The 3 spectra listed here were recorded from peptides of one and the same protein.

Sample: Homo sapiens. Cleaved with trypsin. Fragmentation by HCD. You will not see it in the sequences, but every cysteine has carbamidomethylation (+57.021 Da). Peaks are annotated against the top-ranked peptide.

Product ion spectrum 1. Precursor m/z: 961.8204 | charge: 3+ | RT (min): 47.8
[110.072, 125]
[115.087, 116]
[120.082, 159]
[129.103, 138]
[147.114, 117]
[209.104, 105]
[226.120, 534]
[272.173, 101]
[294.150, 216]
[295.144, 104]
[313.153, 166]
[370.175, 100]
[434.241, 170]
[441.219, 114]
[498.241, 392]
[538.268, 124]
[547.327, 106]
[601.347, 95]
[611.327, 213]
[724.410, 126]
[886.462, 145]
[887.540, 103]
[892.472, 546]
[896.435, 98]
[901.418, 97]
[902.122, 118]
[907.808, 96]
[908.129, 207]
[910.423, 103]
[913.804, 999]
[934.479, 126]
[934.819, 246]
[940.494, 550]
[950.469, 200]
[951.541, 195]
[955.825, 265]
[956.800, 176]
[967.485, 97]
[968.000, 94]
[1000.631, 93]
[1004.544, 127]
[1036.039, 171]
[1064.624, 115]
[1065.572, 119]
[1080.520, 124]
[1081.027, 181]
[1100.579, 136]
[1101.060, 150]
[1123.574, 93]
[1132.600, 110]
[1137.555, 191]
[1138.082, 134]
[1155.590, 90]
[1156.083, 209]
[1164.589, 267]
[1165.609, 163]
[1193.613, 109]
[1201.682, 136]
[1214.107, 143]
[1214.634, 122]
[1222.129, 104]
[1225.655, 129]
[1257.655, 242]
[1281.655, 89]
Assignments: y1 +K at 147.114; y2 +M[Oxidation] at 294.150; y3 +F at 441.219; y4 +G at 498.241; y5 +L at 611.327; y6 +L at 724.410; y8 +NL at 951.541; y9 +L at 1064.624; y10 +H at 1201.682; y10++ at 601.347; y18++ at 1036.039; y19++ +E at 1100.579; y20++ +Q at 1164.589; y22++ +SV at 1257.655; y24+++ +PQ at 913.804; b4 at 370.175; b17++ at 910.423; b20++ +LNL at 1080.520; b22++ +LL at 1193.613; b23++ +G at 1222.129; y1-H2O at 129.103; y4-CH4SO at 434.241; y5-CH4SO at 547.327; y8-CH4SO at 887.540; y9-CH4SO at 1000.631; y20-CH4SO++ at 1132.600; y20-H2O++ at 1155.590; y20-NH3++ at 1156.083; b6-H2O at 538.268; b17-H2O++ at 901.418; precursor-CH4SO+++ at 940.494; precursor-H2O+++ at 955.825; internal SPQ-H2O at 295.144; internal SPQ at 313.153; imm. H at 110.072; imm. F at 120.082; b20++ M+1 at 1081.027
Candidates, best first:
  GSPQSVQEHEVTSQTSHLNLLLGFM[Oxidation]K 0.99

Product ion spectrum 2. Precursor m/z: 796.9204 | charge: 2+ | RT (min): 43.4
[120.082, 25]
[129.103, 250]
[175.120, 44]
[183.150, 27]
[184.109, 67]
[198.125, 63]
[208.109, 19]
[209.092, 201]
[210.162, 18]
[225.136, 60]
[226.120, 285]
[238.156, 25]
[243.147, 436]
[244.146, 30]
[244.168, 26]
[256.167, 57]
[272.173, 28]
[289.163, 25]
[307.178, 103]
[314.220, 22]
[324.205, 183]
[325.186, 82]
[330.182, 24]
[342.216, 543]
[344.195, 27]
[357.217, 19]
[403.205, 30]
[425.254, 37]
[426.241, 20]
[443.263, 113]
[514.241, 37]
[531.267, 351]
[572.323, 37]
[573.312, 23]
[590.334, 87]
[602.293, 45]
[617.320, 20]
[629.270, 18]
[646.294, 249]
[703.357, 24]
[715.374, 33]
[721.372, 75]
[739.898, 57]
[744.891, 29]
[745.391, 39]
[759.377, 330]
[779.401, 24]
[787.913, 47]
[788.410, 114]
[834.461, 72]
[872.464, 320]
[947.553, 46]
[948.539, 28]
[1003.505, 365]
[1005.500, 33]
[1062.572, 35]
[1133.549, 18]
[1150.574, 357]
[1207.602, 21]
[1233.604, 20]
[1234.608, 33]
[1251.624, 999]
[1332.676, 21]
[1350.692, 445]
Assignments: y1 +R at 175.120; y2 +N at 289.163; y3 +N at 403.205; y4 +Q at 531.267; y5 +D at 646.294; y6 +L at 759.377; y7 +L at 872.464; y8 +M at 1003.505; y9 +F at 1150.574; y10 +T at 1251.624; y11 +V at 1350.692; y12++ +K at 739.898; b2 +NK at 243.147; b3 +V at 342.216; b4 +T at 443.263; b5 +F at 590.334; b6 +M at 721.372; b7 +L at 834.461; b8 +L at 947.553; b9 +D at 1062.572; y4-NH3 at 514.241; y5-NH3 at 629.270; y9-NH3 at 1133.549; y10-H2O at 1233.604; y11-H2O at 1332.676; b2-H2O at 225.136; b2-NH3 at 226.120; b3-H2O at 324.205; b3-NH3 at 325.186; b4-H2O at 425.254; b4-NH3 at 426.241; b5-H2O at 572.323; b5-NH3 at 573.312; b6-H2O at 703.357; a3 at 314.220; precursor-H2O++ at 787.913; precursor-NH3++ at 788.410; imm. F at 120.082
Candidates, best first:
  NKVTFMLLDQNNR 0.99

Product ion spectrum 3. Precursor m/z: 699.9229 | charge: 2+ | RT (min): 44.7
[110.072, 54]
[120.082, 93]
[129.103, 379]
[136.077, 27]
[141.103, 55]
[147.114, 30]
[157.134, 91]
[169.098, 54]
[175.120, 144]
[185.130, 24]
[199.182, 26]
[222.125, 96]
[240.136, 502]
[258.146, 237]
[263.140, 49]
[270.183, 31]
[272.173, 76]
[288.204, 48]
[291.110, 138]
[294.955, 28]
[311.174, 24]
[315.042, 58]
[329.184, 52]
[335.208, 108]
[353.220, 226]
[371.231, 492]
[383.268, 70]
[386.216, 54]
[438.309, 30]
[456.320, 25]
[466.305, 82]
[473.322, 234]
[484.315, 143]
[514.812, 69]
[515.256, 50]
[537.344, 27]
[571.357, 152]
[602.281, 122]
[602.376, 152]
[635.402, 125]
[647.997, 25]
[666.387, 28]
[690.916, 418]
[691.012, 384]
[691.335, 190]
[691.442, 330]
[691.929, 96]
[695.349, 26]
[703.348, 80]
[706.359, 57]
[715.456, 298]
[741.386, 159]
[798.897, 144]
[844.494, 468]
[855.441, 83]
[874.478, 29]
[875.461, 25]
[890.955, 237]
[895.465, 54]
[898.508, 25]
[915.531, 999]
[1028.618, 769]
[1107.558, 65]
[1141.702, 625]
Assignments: y1 +R at 175.120; y2 +L at 288.204; y4 +GK at 473.322; y6 +LE at 715.456; y7 +E at 844.494; y8 +A at 915.531; y9 +L at 1028.618; y9++ at 514.812; y10 +L at 1141.702; y10++ at 571.357; y11++ +K at 635.402; b2 +EK at 258.146; b3 +L at 371.231; b4 +L at 484.315; y8-NH3 at 898.508; b2-H2O at 240.136; b3-H2O at 353.220; b4-H2O at 466.305; b5-H2O at 537.344; b6-H2O at 666.387; a4 at 456.320; precursor-H2O++ at 690.916; internal LA-CO at 157.134; internal LA at 185.130
Candidates, best first:
  EKLLAELEGKLR 0.99

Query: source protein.
TNF receptor-associated factor 1 (TRAF1, Q13077).

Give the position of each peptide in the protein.
GSPQSVQEHEVTSQTSHLNLLLGFMK (99-124), EKLLAELEGKLR (184-195), NKVTFMLLDQNNR (343-355).

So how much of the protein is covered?
Residues covered: 51; residues in the protein: 416; coverage: 12%.